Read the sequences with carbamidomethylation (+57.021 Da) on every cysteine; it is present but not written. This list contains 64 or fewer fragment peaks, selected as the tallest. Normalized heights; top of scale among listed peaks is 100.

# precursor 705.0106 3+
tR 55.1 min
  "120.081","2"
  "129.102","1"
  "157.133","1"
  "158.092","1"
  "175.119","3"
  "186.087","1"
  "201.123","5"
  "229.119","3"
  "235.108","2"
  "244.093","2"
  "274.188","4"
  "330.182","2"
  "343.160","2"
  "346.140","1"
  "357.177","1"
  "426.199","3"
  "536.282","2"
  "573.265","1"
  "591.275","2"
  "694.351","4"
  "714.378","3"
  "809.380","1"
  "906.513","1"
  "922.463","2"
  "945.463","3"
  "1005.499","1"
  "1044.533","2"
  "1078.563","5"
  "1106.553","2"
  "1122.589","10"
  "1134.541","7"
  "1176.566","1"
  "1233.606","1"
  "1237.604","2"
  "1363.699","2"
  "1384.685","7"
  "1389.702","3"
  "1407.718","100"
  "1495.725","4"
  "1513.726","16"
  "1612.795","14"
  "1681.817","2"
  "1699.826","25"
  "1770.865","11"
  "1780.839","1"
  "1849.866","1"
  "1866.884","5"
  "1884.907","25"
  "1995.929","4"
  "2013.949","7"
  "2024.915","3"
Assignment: VENASVEFDSETLRPTYR (99%)
Modifications: none
Calculated mass: 2112.0124 Da
Precursor error: -1.1 ppm
Explained intensity: 48%
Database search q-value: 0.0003
Order not shown by the fragments: F8-D9, S10-E11, T12-R14, P15-Y17
Identified fragments: 175.12 (y1), 536.28 (y4), 906.51 (y7), 1122.59 (y9), 1384.69 (y11), 1513.73 (y12), 1612.80 (y13), 1699.83 (y14), 1770.87 (y15), 1884.91 (y16), 2013.95 (y17), 229.12 (b2), 343.16 (b3), 158.09 (y1-NH3), 1495.73 (y12-H2O), 1681.82 (y14-H2O), 1866.88 (y16-H2O), 1995.93 (y17-H2O), 201.12 (a2), 186.09 (internal-NA), 244.09 (internal-EN), 120.08 (F immonium)

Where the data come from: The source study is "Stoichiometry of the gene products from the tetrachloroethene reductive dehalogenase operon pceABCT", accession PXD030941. The enzyme used for digestion was trypsin. Instrument for these spectra: Orbitrap Exploris 480.